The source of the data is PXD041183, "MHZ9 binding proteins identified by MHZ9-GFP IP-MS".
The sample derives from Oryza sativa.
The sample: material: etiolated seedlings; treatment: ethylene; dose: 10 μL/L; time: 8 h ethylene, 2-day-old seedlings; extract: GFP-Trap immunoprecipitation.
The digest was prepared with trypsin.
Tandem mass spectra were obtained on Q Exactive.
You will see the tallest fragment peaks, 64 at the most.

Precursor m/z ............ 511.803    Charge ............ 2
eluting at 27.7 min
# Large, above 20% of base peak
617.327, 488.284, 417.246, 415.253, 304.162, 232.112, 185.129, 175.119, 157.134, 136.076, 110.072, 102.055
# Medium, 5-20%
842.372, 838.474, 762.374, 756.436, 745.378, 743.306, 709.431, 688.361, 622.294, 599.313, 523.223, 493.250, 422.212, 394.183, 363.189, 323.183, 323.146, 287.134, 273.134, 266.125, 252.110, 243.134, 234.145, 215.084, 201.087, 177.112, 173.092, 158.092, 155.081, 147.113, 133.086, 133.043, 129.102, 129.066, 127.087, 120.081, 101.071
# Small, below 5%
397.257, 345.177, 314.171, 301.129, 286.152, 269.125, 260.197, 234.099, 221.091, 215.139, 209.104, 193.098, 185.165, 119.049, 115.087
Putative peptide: ALEAIQHLK [0.95]
Modified residues: none | Molecular formula: C46H79N13O13 | Cleavages seen: 5 of 8 | Precursor neutral mass: 1021.591 Da | Stretches of unproven order: A1-L2, A4-Q6
Interpreted peaks:
* 101.071 = immonium Q
* 102.055 = immonium E
* 110.072 = immonium H
* 129.102 = y1-18
* 147.113 = y1
* 157.134 = a2
* 185.129 = b2
* 260.197 = y2
* 314.171 = b3
* 397.257 = y3
* 709.431 = y6
* 838.474 = y7
Looks chimeric with: VGGHAAEYGAEALER (3+, m/z 510.58): y1 175.119, y2 304.162, y3 417.246, b5 422.212, y4 488.284, b6 493.250, y5 617.327, b7 622.294, y6 688.361, y7 745.378